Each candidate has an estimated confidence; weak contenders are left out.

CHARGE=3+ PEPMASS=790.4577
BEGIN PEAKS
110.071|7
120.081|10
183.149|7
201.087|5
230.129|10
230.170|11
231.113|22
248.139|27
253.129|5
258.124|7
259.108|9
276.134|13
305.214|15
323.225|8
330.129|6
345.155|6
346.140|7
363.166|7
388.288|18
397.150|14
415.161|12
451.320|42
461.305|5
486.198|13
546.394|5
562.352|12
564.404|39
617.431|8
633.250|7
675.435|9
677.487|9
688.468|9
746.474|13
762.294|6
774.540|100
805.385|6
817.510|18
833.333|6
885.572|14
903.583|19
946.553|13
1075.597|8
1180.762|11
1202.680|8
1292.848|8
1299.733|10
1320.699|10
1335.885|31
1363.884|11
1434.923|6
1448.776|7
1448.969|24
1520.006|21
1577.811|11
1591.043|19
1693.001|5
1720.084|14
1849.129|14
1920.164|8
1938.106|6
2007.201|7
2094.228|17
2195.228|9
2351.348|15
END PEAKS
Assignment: QFSSAEEAALK(+304.21)EPIIK(+304.21) 99%
Chemical formula: C95[13C]14H179N21[15N]4O32 | Intensity explained: 68% | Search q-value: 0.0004 | Protein match: Methylcrotonoyl-CoA carboxylase beta chain, mitochondrial (Mccc2, Q5XIT9) | Protein's organism: Rattus norvegicus | Neutral mass: 2368.351 Da | Residues whose order the peaks leave open: Q1-F2
Fragment matches: imm. F (120.08); int. AE (201.09); a2 (248.14); b2-H2O (258.12); b2-NH3 (259.11); b2 (276.13); cleaved tag (305.21); int. AEE (330.13); b3-H2O (345.16); b3-NH3 (346.14); b3 (363.17); y1 (451.32); y2-H2O (546.39); int. K(+304.21)E (562.35); y2 (564.40); int. ALK(+304.21) (617.43); b6-NH3 (633.25); int. LK(+304.21)E (675.44); y3 (677.49); int. AALK(+304.21) (688.47); int. ALK(+304.21)E (746.47); b7-NH3 (762.29); y4 (774.54); b8-NH3 (833.33); y5-H2O (885.57); y5 (903.58); y6 (1335.89); b11-H2O (1448.78); y7 (1448.97); y8 (1520.01); b12-H2O (1577.81); y9 (1591.04); y10 (1720.08); y11 (1849.13); y12 (1920.16); y13 (2007.20); y14 (2094.23)

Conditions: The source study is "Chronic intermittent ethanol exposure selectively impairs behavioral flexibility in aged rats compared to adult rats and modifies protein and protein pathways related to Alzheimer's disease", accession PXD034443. Derived from Rattus norvegicus. Sample conditions: material: hippocampus; time: young adult (8 weeks old at start); tmt mix: ethanol gavage and water gavage rats; fraction: 20. The protein sample was treated with trypsin for digestion. The instrument in this experiment was Q Exactive HF.